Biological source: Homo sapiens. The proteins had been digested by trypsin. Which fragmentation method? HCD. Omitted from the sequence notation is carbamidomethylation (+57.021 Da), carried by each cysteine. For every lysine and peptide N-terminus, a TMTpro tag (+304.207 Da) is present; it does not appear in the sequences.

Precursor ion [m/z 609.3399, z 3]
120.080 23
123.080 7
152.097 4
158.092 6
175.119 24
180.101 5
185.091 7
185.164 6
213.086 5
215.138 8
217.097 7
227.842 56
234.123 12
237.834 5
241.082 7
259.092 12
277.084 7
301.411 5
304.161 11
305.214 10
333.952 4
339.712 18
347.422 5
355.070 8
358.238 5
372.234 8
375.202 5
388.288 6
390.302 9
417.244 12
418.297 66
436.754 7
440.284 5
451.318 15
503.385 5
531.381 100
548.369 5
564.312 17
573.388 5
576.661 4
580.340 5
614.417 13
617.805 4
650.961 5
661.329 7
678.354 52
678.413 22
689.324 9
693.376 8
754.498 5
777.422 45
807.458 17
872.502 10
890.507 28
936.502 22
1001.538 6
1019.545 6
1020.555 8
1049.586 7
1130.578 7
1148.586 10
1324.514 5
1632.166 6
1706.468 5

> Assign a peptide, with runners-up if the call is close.
LLM(ox)EELVNFIER
ID confidence: very high, 99%
Close rivals: none

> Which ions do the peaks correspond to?
imm(F): 120.080
y1-NH3: 158.092
y1: 175.119
internal EE-H2O: 241.082
internal EE: 259.092
internal M(ox)E: 277.084
y2: 304.161
cleaved tag: 305.214
internal NFI: 375.202
a1: 390.302
y3: 417.244
b1: 418.297
y7-H2O++: 436.754
a2: 503.385
b2: 531.381
y4: 564.312
b3-CH4SO: 614.417
y5-NH3: 661.329
y5: 678.354
b3: 678.413
y6: 777.422
b4: 807.458
y7-H2O: 872.502
y7: 890.507
b5: 936.502
y8-H2O: 1001.538
y8: 1019.545
y8 13C: 1020.555
b6: 1049.586
y9-H2O: 1130.578
y9: 1148.586

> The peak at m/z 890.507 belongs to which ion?
It is y7 at m/z 890.507: the last 7 residues (LVNFIER), charge 1+.